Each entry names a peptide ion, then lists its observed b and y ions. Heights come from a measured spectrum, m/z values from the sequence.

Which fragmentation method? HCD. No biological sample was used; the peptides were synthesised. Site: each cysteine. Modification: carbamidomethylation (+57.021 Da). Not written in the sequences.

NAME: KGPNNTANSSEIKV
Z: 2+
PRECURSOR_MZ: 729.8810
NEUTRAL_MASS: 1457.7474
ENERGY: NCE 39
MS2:
246.181=100 = y2
342.177=3 = b7^2+
359.265=13 = y3
397.219=6 = b4
399.199=6 = b8^2+
442.715=10 = b9^2+
511.262=10 = b5
612.310=13 = b6
683.347=26 = b7
776.415=3 = y7
797.390=19 = b8
847.452=3 = y8
884.422=10 = b9
971.454=13 = b10
1100.497=45 = b11
1213.581=10 = b12

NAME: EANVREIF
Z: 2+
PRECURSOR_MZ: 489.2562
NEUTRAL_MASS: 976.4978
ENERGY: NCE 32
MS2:
166.086=100 = y1
201.087=9 = b2
279.170=3 = y2
315.130=5 = b3
564.314=45 = y4
570.299=12 = b5
663.382=29 = y5
699.342=39 = b6
777.425=80 = y6
812.426=14 = b7
848.462=14 = y7

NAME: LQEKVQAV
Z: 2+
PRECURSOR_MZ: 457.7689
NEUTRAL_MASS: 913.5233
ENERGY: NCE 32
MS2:
118.086=84 = y1
189.123=63 = y2
242.150=77 = b2
317.182=23 = y3
363.711=5 = b6^2+
371.193=33 = b3
399.229=11 = b7^2+
416.250=12 = y4
499.287=9 = b4
544.345=32 = y5
598.356=21 = b5
673.388=100 = y6
726.414=20 = b6
797.452=18 = b7
801.446=26 = y7

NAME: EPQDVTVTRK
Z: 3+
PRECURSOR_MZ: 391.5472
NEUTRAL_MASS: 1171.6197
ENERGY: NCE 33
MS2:
147.113=6 = y1
202.634=3 = y3^2+
252.169=9 = y4^2+
302.692=35 = y5^2+
303.214=4 = y2
352.227=12 = y6^2+
404.262=100 = y3
409.740=12 = y7^2+
473.769=4 = y8^2+
503.330=74 = y4
522.296=2 = y9^2+
604.378=93 = y5
703.446=12 = y6
818.473=7 = y7

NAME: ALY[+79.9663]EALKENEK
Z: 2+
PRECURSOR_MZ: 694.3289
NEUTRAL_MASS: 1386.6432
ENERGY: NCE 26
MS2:
147.113=23 = y1
185.128=27 = b2
276.155=14 = y2
390.198=23 = y3
428.158=46 = b3
480.753=2 = y8^2+
519.241=38 = y4
556.755=2 = b9^2+
557.201=37 = b4
602.268=100 = y9^2+
621.276=7 = b10^2+
628.238=58 = b5
647.336=74 = y5
658.810=43 = y10^2+
741.322=30 = b6
760.420=45 = y6
831.457=42 = y7
869.417=7 = b7
960.500=35 = y8
998.459=12 = b8
1112.502=15 = b9
1203.529=47 = y9
1241.545=21 = b10

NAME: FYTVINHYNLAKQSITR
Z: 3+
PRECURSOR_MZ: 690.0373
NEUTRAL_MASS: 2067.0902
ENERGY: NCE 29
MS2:
175.119=4 = y1
276.167=2 = y2
311.139=22 = b2
366.722=1 = y6^2+
389.251=1 = y3
402.240=1 = y7^2+
412.187=13 = b3
476.283=5 = y4
511.255=1 = b4
515.804=2 = y9^2+
597.336=5 = y10^2+
604.341=13 = y5
665.865=13 = y11^2+
722.886=28 = y12^2+
732.436=9 = y6
779.428=42 = y13^2+
803.473=7 = y7
828.963=28 = y14^2+
879.487=100 = y15^2+
916.557=3 = y8
961.018=13 = y16^2+
1030.600=5 = y9
1193.664=6 = y10
1336.668=1 = b11

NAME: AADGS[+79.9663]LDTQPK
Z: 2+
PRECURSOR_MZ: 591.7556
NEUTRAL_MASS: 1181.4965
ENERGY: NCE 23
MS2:
143.081=59 = b2
147.113=7 = y1
244.166=100 = y2
258.108=34 = b3
315.130=10 = b4
473.272=35 = y4
520.718=63 = y9^2+
556.237=44 = y10^2+
588.299=66 = y5
701.383=33 = y6
710.239=15 = b7
868.381=25 = y7
925.403=37 = y8
939.346=26 = b9
1040.430=86 = y9